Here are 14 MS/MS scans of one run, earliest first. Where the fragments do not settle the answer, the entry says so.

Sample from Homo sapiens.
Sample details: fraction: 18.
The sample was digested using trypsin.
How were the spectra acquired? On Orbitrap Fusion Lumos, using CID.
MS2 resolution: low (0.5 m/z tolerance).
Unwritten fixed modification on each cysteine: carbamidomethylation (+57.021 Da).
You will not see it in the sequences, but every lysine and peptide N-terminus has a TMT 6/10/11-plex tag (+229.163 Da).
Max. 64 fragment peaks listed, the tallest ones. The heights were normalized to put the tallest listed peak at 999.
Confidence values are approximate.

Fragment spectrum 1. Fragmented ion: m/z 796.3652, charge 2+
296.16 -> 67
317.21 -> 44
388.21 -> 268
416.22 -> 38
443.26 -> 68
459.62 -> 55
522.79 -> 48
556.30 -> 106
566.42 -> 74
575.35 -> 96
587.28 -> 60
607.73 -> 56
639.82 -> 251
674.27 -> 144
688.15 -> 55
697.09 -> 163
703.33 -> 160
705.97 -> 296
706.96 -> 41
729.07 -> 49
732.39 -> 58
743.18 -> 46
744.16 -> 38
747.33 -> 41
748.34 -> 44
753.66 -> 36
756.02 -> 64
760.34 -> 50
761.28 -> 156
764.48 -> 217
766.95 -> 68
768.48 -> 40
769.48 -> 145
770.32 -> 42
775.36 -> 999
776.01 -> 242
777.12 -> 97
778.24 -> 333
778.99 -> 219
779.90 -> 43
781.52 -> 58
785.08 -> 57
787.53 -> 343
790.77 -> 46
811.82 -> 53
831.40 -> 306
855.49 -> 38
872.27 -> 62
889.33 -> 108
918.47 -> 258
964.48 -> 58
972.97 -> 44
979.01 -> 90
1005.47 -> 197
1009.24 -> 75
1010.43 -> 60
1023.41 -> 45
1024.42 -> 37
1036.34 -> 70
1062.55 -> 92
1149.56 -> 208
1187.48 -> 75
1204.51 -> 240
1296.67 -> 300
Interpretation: SAPAM[+15.9949]QSSGSFNY
Confidence: 0.98
Calculated monoisotopic mass: 1590.7187 Da | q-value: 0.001 | Protein match: Palladin (PALLD, Q8WX93)
Matched peaks:
m/z 787.53: prec-H2O++
m/z 831.40: b6
m/z 1296.67: b11
m/z 388.21: b2
m/z 918.47: b7
m/z 1204.51: y11
m/z 1149.56: b10
m/z 1005.47: b8
m/z 703.33: b5
m/z 761.28: y7
m/z 674.27: y6
m/z 889.33: y8
m/z 556.30: b4
m/z 1062.55: b9
m/z 1187.48: y11-NH3
m/z 1036.34: y9
m/z 443.26: y3
m/z 296.16: y2
m/z 872.27: y8-NH3
m/z 587.28: y5
m/z 317.21: b1

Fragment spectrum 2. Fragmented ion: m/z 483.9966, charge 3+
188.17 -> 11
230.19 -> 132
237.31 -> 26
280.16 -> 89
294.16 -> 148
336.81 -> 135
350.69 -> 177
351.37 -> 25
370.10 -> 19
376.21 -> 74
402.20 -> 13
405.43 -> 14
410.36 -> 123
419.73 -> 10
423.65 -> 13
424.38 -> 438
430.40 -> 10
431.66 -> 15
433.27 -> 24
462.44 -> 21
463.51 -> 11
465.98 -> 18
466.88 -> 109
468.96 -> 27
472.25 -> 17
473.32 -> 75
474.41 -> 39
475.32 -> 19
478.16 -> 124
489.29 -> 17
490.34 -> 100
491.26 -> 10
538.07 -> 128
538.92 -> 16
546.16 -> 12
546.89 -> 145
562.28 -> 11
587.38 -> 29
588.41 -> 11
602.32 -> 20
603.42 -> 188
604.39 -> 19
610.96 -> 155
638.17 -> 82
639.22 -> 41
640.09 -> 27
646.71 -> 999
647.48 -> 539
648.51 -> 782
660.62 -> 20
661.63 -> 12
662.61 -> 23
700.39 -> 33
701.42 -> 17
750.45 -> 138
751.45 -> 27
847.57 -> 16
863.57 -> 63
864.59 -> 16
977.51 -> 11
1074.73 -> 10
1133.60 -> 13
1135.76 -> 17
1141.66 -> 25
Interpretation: KLFIGGK
Confidence: 0.99
Calculated monoisotopic mass: 1448.9688 Da | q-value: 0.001 | Protein match: Methylmalonate-semialdehyde/malonate-semialdehyde dehydrogenase [acylating], mitochondrial (ALDH6A1, Q02252)
Matched peaks:
m/z 424.38: b3++
m/z 603.42: y4
m/z 350.69: b2++
m/z 294.16: b1++ or y4-NH3++
m/z 750.45: y5
m/z 538.07: b6++
m/z 478.16: prec-H2O+++
m/z 490.34: y3
m/z 473.32: y3-NH3
m/z 863.57: y6
m/z 700.39: b2
m/z 587.38: b1
m/z 751.45: y5 isotope
m/z 433.27: y2
m/z 604.39: y4 isotope
m/z 701.42: b2 isotope
m/z 864.59: y6 isotope
m/z 588.41: b1 isotope
m/z 1074.73: b6
m/z 491.26: y3 isotope

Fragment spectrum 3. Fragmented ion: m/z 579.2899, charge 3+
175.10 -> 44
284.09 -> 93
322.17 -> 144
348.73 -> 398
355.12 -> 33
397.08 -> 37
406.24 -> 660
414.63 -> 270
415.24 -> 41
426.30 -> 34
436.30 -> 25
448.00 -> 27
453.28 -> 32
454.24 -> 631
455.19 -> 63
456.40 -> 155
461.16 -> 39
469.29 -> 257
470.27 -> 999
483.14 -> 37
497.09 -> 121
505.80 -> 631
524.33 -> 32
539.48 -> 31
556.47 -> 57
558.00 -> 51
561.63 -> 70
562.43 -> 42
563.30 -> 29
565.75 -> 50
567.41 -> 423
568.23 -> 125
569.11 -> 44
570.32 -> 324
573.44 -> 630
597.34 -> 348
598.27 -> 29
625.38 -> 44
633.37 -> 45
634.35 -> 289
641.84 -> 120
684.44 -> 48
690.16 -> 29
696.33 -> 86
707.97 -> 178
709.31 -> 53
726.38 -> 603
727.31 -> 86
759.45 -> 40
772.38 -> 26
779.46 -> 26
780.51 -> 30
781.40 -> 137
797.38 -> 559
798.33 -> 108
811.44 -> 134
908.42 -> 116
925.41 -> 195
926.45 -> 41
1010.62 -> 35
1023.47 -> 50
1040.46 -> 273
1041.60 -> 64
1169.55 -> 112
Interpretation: no peptide assigned

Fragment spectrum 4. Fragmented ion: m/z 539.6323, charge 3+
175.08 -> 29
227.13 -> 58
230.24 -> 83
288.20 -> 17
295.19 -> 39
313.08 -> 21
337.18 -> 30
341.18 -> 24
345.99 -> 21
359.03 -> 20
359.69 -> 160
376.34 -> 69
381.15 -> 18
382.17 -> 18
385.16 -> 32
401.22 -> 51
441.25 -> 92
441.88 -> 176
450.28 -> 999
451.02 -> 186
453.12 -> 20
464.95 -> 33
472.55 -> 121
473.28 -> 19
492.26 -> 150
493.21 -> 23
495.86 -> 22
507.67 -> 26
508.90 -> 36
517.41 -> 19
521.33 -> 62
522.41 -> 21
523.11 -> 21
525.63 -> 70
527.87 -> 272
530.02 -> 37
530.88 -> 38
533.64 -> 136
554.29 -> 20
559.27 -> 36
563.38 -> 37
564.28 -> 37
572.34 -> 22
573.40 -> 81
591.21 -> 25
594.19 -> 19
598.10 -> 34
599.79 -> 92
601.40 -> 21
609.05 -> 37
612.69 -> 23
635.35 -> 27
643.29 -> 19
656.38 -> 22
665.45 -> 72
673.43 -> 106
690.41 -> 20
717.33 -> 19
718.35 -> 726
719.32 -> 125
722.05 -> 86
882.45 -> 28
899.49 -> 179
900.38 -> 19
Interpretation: YVPEPENSALLR
Confidence: 0.99
Calculated monoisotopic mass: 1615.8773 Da | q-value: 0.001 | Protein match: 26S proteasome non-ATPase regulatory subunit 2 (PSMD2, Q13200)
Matched peaks:
m/z 450.28: y8++
m/z 718.35: b4
m/z 899.49: y8
m/z 359.69: b4++
m/z 492.26: b2
m/z 533.64: prec-H2O+++
m/z 719.32: b4 isotope
m/z 673.43: y6
m/z 599.79: b9-H2O++
m/z 441.25: y8-H2O++
m/z 722.05: b11++
m/z 573.40: b8++
m/z 665.45: b10++
m/z 401.22: y3
m/z 563.38: y10++
m/z 559.27: y5
m/z 337.18: y6++
m/z 175.08: y1
m/z 882.45: y8-NH3
m/z 493.21: b2 isotope
m/z 690.41: a4
m/z 900.38: y8 isotope
m/z 288.20: y2

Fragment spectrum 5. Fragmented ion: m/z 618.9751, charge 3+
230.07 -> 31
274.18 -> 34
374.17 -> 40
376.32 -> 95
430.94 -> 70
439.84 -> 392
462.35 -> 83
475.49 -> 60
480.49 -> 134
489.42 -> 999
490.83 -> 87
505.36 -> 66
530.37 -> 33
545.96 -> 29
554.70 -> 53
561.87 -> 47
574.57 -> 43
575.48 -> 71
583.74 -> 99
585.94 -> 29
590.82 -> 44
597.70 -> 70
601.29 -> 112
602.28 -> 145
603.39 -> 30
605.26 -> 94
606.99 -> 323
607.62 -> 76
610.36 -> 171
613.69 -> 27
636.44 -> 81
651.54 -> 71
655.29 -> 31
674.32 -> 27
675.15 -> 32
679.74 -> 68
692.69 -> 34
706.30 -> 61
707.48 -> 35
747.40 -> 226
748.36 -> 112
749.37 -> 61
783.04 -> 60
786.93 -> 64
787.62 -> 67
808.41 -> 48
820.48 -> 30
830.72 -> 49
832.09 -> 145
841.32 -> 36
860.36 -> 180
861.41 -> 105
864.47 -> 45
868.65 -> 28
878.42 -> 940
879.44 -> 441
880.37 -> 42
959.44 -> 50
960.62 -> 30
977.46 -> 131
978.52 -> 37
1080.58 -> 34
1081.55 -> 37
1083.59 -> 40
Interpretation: QFIEMVN[+0.9840]GTDSEVR
Confidence: 0.85
Close rivals: none of these (0.15)
Calculated monoisotopic mass: 1853.9032 Da | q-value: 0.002 | Protein match: Ran-binding protein 9 (RANBP9, Q96S59)
Matched peaks:
m/z 489.42: y9++
m/z 878.42: b5 or y8
m/z 439.84: y8++
m/z 747.40: b4
m/z 860.36: y8-H2O or b5-H2O
m/z 610.36: y11-H2O++
m/z 832.09: b13-H2O++
m/z 977.46: y9 or b6
m/z 748.36: b4 isotope
m/z 601.29: b3-NH3
m/z 605.26: y5
m/z 505.36: b2
m/z 706.30: y6
m/z 554.70: y10++
m/z 707.48: y6 isotope
m/z 274.18: y2

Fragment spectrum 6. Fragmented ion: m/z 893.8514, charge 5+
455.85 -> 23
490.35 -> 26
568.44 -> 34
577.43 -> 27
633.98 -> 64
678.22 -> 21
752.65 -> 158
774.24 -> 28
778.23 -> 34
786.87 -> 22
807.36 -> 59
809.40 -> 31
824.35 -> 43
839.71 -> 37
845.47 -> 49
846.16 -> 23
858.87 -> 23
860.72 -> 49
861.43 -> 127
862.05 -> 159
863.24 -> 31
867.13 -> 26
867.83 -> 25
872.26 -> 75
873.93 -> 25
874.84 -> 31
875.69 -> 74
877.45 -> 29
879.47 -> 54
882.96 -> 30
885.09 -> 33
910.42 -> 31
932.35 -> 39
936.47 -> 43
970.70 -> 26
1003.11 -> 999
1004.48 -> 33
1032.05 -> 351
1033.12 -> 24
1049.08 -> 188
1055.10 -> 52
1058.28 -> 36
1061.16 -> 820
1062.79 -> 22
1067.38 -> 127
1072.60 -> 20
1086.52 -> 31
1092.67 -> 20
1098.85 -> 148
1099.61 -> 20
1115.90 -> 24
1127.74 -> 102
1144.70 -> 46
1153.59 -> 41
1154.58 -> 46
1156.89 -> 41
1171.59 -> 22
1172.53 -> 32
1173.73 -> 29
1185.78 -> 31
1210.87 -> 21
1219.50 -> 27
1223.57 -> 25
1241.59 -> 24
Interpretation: M[+15.9949]LSTLSQCEFSMGKTLLVYDMNLREMENYEK as its M+1 isotope
Confidence: 0.25
Close rivals: none of these (0.75)
Matched peaks:
m/z 1032.05: y14++
m/z 1098.85: b24+++
m/z 861.43: b6-NH3
m/z 577.43: b3
m/z 490.35: b2
m/z 1171.59: y7

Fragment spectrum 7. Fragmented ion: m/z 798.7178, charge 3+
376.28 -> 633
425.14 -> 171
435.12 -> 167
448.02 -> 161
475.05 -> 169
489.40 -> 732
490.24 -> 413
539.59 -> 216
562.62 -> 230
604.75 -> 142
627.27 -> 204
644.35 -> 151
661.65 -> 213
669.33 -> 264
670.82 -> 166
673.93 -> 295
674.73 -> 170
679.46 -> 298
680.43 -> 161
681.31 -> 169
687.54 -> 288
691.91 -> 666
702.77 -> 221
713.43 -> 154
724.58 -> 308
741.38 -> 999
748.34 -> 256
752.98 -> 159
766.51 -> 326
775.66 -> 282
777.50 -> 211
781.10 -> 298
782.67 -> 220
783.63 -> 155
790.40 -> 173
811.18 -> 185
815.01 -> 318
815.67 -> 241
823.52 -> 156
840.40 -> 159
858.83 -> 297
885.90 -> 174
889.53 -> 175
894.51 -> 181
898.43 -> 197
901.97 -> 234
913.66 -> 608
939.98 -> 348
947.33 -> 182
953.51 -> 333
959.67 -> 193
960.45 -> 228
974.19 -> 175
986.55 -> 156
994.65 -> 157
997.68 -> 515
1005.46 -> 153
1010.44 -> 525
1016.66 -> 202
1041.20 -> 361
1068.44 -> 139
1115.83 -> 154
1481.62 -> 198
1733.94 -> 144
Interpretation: SETEEM[+15.9949]GDEEVFSW[+3.9949]LK
Confidence: 0.40
Close rivals: none of these (0.60)
Matched peaks:
m/z 741.38: b11++
m/z 489.40: y2
m/z 691.91: b10++
m/z 376.28: y1
m/z 913.66: y5
m/z 953.51: b14++
m/z 766.51: y4
m/z 815.01: b12++
m/z 679.46: y3
m/z 858.83: b13++
m/z 627.27: b9++
m/z 1481.62: b11
m/z 680.43: y3 isotope
m/z 994.65: y6-H2O

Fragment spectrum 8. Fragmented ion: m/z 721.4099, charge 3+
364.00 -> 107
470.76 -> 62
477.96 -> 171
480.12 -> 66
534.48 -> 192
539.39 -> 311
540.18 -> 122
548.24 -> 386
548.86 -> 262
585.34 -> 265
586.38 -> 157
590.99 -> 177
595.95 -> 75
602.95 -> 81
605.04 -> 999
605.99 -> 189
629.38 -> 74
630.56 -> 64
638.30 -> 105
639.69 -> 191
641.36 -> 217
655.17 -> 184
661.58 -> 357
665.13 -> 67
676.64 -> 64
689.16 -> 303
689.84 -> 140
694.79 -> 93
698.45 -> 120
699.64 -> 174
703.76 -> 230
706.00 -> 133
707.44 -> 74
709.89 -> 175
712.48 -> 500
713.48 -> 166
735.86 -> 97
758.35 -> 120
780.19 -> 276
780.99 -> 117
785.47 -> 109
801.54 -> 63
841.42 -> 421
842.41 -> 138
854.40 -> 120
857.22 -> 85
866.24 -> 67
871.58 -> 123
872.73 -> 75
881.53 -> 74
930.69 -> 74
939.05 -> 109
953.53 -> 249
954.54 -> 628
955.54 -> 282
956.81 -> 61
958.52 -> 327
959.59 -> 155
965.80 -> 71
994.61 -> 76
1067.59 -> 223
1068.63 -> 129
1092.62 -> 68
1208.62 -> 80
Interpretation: TAVQEISHLIEPLANAAR
Confidence: 0.99
Calculated monoisotopic mass: 2161.2058 Da | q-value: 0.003 | Protein match: Talin-1 (TLN1, Q9Y490)
Matched peaks:
m/z 605.04: b9++
m/z 954.54: y9
m/z 712.48: y7
m/z 841.42: y8
m/z 548.24: b8++
m/z 661.58: b10++
m/z 958.52: b7
m/z 955.54: y9 isotope
m/z 1067.59: y10
m/z 534.48: y10++
m/z 477.96: y9++
m/z 713.48: y7 isotope
m/z 959.59: b7 isotope
m/z 842.41: y8 isotope
m/z 1068.63: y10 isotope
m/z 871.58: b6
m/z 758.35: b5
m/z 602.95: y11++
m/z 1208.62: b9
m/z 994.61: b17++
m/z 595.95: b9-H2O++
m/z 872.73: b6 isotope
m/z 629.38: b4

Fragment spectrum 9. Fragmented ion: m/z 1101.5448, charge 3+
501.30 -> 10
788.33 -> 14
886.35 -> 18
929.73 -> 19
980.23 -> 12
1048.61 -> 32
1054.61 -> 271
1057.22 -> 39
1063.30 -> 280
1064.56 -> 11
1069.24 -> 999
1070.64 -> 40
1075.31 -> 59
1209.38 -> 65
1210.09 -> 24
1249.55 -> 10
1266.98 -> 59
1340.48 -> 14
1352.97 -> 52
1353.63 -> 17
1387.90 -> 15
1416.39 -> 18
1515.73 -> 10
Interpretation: TTS[+79.9663]GDDACNLTSFRPATLTVTNFFK
Confidence: 0.75
Close rivals: T[+79.9663]TSGDDACNLTSFRPATLTVTNFFK (0.05); TT[+79.9663]SGDDACNLTSFRPATLTVTNFFK (0.05)
Protein match: Dedicator of cytokinesis protein 7 (DOCK7, Q96N67)
Matched peaks, assuming the first:
m/z 1069.24: prec-H3PO4+++
m/z 1266.98: y20++
m/z 886.35: b6
m/z 788.33: b6-H3PO4
m/z 501.30: b3-H3PO4

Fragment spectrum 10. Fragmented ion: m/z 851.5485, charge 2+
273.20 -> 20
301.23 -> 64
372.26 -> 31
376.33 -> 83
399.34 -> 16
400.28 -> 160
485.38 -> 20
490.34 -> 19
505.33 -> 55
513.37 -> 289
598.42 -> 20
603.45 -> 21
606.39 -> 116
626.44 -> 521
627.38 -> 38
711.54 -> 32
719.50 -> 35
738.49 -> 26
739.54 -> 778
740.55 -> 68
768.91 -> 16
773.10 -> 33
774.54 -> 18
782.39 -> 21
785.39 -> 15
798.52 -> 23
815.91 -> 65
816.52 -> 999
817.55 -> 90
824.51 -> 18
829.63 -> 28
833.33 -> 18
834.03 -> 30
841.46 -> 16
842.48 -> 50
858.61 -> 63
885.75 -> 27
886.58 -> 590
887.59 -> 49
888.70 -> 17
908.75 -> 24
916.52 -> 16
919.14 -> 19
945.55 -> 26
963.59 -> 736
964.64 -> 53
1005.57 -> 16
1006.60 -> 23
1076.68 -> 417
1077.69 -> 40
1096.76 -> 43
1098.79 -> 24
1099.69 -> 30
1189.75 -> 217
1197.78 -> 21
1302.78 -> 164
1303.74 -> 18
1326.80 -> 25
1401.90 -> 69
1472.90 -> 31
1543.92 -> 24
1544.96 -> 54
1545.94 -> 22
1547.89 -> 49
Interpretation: AVLLLFPITEK
Confidence: 0.99
Calculated monoisotopic mass: 1701.0846 Da | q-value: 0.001 | Protein match: Ubiquitin carboxyl-terminal hydrolase isozyme L3 (UCHL3, P15374)
Matched peaks:
m/z 816.52: y5
m/z 739.54: b5
m/z 963.59: y6
m/z 886.58: b6
m/z 626.44: b4
m/z 1076.68: y7
m/z 513.37: b3
m/z 1189.75: y8
m/z 1302.78: y9
m/z 400.28: b2
m/z 606.39: y3
m/z 817.55: y5 isotope
m/z 376.33: y1
m/z 1401.90: y10
m/z 740.55: b5 isotope
m/z 301.23: b1
m/z 858.61: a6
m/z 505.33: y2
m/z 964.64: y6 isotope
m/z 842.48: prec-H2O++
m/z 887.59: b6 isotope
m/z 1096.76: b8
m/z 1077.69: y7 isotope
m/z 627.38: b4 isotope
m/z 719.50: y4
m/z 711.54: a5
m/z 372.26: a2
m/z 945.55: y6-H2O
m/z 1326.80: b10
m/z 798.52: y5-H2O
m/z 1197.78: b9
m/z 598.42: a4
m/z 273.20: a1
m/z 485.38: a3
m/z 1303.74: y9 isotope

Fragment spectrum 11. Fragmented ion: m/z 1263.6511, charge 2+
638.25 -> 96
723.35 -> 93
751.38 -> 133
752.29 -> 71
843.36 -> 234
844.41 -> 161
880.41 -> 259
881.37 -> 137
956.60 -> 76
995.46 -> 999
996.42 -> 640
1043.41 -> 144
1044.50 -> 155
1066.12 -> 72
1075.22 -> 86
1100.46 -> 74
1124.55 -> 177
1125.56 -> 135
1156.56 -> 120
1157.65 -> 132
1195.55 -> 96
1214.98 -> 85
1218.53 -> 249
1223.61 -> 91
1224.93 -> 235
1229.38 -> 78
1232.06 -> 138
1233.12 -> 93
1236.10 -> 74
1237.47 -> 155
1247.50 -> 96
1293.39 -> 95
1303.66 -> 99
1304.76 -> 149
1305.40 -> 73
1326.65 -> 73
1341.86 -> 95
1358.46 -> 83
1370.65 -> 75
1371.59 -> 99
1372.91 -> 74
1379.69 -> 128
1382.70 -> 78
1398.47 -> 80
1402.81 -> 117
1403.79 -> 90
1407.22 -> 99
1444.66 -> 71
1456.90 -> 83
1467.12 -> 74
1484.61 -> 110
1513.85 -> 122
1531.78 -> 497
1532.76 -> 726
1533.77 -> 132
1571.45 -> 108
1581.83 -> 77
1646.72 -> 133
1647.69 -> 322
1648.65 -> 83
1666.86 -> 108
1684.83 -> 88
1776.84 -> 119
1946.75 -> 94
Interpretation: GMYGIEN[+0.9840]EVFLSLPCILNAR
Confidence: 0.99
Calculated monoisotopic mass: 2525.2861 Da | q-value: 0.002 | Protein match: L-lactate dehydrogenase B chain (LDHB, P07195)
Matched peaks:
m/z 995.46: b7
m/z 996.42: b7 isotope
m/z 1531.78: y13
m/z 880.41: b6
m/z 843.36: y7
m/z 1124.55: b8
m/z 844.41: y7 isotope
m/z 1043.41: y9
m/z 881.37: b6 isotope
m/z 1125.56: b8 isotope
m/z 751.38: b5
m/z 1646.72: y14
m/z 1513.85: y13-H2O
m/z 1156.56: y10
m/z 1402.81: y12
m/z 1666.86: b13-NH3
m/z 1303.66: y11
m/z 1195.55: a9
m/z 638.25: b4
m/z 723.35: a5
m/z 1223.61: b9
m/z 1403.79: y12 isotope
m/z 956.60: y8
m/z 1370.65: b10
m/z 752.29: b5 isotope

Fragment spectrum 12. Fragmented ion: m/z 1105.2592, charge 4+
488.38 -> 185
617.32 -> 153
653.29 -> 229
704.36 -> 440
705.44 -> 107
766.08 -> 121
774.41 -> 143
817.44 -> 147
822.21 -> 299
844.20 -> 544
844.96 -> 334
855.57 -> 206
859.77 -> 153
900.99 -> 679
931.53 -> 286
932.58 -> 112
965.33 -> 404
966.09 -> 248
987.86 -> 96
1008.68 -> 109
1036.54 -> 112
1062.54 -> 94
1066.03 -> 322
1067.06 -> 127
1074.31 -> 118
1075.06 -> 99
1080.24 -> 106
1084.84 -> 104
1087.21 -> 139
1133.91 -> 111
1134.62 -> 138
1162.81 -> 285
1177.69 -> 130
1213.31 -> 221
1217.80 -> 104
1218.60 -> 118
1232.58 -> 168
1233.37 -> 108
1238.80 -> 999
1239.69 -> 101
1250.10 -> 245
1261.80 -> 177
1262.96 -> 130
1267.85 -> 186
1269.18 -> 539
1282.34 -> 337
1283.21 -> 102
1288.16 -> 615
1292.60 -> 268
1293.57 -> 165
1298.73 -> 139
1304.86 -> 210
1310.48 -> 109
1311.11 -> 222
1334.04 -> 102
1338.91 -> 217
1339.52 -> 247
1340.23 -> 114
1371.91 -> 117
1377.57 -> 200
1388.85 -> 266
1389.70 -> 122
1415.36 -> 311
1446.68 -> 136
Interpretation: SRDNGPDGMEPEGVIESNWNEIVDSFDDMNLSESLLR with a sodium ion in place of a proton (+21.982 Da); the site is not settled
Confidence: 0.40
Close rivals: none of these (0.60)
Matched peaks:
m/z 704.36: y6
m/z 931.53: y8
m/z 1292.60: y11
m/z 1339.52: b22++
m/z 488.38: y4
m/z 1293.57: y11 isotope
m/z 617.32: y5
m/z 817.44: y7
m/z 1446.68: b24++
m/z 1177.69: y10
m/z 1218.60: b20++
m/z 932.58: y8 isotope
m/z 1310.48: b10
m/z 705.44: y6 isotope
m/z 1062.54: y9

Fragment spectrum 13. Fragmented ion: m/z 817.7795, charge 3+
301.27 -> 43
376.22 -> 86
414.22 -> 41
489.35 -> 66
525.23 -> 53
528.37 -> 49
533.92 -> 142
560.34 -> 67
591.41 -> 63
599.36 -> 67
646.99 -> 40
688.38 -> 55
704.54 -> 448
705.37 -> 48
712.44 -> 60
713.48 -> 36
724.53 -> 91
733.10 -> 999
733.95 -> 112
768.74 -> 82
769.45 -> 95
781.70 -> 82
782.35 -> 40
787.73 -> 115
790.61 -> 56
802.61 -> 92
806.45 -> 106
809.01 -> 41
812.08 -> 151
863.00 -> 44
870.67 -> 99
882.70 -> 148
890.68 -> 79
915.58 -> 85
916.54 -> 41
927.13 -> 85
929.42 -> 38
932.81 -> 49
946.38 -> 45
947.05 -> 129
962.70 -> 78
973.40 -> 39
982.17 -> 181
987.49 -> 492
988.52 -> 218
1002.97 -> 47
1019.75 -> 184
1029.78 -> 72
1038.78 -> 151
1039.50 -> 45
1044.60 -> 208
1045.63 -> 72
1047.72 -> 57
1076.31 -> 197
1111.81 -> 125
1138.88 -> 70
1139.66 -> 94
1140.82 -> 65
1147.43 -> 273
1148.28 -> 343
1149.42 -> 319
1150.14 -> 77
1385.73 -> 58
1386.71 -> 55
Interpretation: none found

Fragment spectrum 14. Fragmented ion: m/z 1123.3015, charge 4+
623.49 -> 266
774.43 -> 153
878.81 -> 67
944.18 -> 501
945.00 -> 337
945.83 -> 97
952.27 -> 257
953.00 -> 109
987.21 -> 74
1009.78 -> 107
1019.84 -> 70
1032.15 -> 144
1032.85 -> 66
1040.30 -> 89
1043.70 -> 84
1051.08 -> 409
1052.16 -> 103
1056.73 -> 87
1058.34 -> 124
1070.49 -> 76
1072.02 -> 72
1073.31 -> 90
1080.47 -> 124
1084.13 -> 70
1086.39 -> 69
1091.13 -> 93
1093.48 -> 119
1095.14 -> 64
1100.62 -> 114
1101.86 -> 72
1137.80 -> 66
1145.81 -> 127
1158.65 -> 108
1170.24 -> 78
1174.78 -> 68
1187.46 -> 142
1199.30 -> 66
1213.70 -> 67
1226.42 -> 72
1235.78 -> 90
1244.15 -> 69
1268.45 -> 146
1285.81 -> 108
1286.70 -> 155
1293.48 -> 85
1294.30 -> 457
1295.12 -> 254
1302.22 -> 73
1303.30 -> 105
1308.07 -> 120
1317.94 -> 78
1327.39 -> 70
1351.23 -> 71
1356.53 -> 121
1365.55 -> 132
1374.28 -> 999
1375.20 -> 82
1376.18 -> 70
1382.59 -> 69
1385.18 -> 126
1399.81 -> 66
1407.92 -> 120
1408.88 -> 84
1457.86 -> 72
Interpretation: LEEEVDDVFLIRAQGLPWSCTMEDVLNFFSDCRIR as its M+1 isotope
Confidence: 0.50
Close rivals: none of these (0.50)
Matched peaks:
m/z 944.18: b6
m/z 1294.30: b20++
m/z 945.00: b6 isotope
m/z 953.00: y7
m/z 1302.22: y21++
m/z 1327.39: y10